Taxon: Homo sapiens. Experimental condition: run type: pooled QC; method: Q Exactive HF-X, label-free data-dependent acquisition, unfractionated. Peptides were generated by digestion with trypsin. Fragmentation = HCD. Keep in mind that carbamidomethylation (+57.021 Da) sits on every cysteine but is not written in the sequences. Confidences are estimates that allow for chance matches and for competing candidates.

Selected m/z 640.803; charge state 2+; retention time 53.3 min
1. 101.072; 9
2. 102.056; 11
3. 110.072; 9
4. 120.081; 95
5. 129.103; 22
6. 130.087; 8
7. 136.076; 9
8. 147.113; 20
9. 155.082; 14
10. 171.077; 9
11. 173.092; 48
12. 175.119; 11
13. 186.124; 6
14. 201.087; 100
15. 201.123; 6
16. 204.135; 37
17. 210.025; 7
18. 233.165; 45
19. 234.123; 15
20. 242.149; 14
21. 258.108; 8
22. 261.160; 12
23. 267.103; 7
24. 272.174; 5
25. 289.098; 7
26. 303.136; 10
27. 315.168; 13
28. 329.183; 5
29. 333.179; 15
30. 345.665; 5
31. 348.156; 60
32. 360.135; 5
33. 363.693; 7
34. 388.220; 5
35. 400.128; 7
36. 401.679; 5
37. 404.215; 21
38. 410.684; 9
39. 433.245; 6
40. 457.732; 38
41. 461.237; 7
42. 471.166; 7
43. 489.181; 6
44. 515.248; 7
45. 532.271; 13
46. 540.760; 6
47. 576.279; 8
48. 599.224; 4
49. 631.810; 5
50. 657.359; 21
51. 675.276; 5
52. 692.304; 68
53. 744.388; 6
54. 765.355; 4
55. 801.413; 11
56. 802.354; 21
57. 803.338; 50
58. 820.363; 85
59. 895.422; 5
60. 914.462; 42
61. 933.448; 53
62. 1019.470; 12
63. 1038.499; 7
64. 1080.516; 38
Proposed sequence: AEFIQCQAEGK, probability 99%
Calculated mass: 1279.5867 Da | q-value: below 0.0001 | Source protein: Isoform 6 of Titin (TTN, Q8WZ42-6) | Protein positions: 4352-4362
Fragment ions:
- imm(Q), 101.07
- imm(E), 102.06
- imm(F), 120.08
- y1-H2O+, 129.10
- y1-NH3+, 130.09
- y1+, 147.11
- a2+, 173.09
- y2-H2O+, 186.12
- b2+, 201.09
- y2+, 204.14
- FI-CO internal, 233.17
- IQ internal, 242.15
- AEG internal, 258.11
- FI internal, 261.16
- QC internal, 289.10
- y3-H2O+, 315.17
- y3+, 333.18
- b3+, 348.16
- CQA internal, 360.14
- y7-H2O++, 401.68
- y4+, 404.22
- y7++, 410.68
- a4+, 433.25
- b4+, 461.24
- CQAE internal, 489.18
- y5-NH3+, 515.25
- y5+, 532.27
- y9++, 540.76
- y6-NH3+, 675.28
- y6+, 692.30
- y7-H2O+, 802.35
- y7-NH3+, 803.34
- y7+, 820.36
- y8+, 933.45
- y9+, 1080.52